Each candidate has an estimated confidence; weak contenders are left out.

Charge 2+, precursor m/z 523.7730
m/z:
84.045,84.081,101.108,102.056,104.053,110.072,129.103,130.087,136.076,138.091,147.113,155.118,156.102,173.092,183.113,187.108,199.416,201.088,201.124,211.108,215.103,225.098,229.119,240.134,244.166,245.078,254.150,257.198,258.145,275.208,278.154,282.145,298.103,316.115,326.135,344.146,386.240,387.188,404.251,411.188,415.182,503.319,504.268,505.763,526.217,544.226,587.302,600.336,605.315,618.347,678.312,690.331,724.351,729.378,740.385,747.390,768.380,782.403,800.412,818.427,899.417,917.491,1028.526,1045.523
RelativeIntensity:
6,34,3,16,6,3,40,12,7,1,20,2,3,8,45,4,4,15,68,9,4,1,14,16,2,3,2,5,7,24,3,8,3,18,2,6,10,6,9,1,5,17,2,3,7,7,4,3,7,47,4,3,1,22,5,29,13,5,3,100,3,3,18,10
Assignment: EVAEDVEKK (confidence 0.99)
Theoretical neutral mass: 1045.5292 Da
Precursor mass error: +2.2 ppm
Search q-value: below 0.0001
Observed mass: 1045.531 Da
Residues the ladder does not order: none
Peak identities: 147.113 y1 | 275.208 y2 | 404.251 y3 | 503.319 y4 | 618.347 y5 | 747.390 y6 | 818.427 y7 | 917.491 y8 | 229.119 b2 | 544.226 b5 | 129.103 y1-18 | 130.087 y1-17 | 257.198 y2-18 | 386.240 y3-18 | 600.336 y5-18 | 729.378 y6-18 | 800.412 y7-18 | 211.108 b2-18 | 282.145 b3-18 | 411.188 b4-18 | 526.217 b5-18 | 102.056 a1 | 201.124 a2 | 173.092 AE-28 internal | 187.108 DV-28 internal | 201.088 AE internal | 215.103 DV internal | 240.134 EK-18 internal | 245.078 ED internal | 258.145 EK internal | 298.103 AED-18 internal | 316.115 AED internal | 326.135 EDV-18 internal | 344.146 EDV internal | 415.182 VAED internal | 84.045 immonium E-18 | 84.081 immonium K-17 | 101.108 immonium K

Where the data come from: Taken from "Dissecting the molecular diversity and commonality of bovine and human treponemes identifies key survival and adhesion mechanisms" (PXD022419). The sample: organism: Treponema phagedenis; material: cell pellet. Digestion enzyme: trypsin. Tandem mass spectra were obtained on Q Exactive.